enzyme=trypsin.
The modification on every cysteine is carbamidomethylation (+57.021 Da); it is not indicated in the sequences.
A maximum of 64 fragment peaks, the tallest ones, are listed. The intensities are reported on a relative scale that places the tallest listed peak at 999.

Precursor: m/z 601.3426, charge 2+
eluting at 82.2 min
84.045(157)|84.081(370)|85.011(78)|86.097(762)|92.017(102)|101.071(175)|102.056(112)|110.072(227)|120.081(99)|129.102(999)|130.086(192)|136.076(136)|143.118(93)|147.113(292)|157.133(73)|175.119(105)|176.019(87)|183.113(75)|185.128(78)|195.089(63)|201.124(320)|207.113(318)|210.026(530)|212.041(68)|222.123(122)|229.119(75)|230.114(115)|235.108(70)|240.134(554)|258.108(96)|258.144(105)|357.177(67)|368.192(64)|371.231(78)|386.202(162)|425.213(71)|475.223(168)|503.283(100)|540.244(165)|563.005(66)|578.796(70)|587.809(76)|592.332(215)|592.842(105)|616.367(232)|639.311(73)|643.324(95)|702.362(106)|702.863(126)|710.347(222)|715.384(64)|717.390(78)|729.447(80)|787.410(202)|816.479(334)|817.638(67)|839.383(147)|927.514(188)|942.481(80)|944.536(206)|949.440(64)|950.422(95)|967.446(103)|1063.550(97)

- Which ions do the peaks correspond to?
  147.113 y1+ +K | 503.283 y4+ +DQI | 616.367 y5+ +I | 729.447 y6+ +I | 816.479 y7+ +S | 944.536 y8+ +Q | 258.144 b2+ +EK | 386.202 b3+ +Q | 942.481 b8+ | 129.102 y1-H2O+ | 130.086 y1-NH3+ | 371.231 y3-NH3+ | 927.514 y8-NH3+ | 240.134 b2-H2O+ | 368.192 b3-H2O+ | 102.056 a1+ | 592.332 parent-H2O++ | 357.177 IDQ internal | 84.045 Imm-E-H2O | 84.081 Imm-K-NH3 | 86.097 Imm-L/I | 101.071 Imm-Q

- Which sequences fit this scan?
  EKQSIIDQIK, secure, 99%
Probable co-eluting peptide: SFQEAVDSYR (2+), giving 175.119 y1+ | 235.108 b2+ | 425.213 y3+ | 540.244 y4+ | 639.311 y5+ | 710.347 y6+ | 839.383 y7+ | 967.446 y8+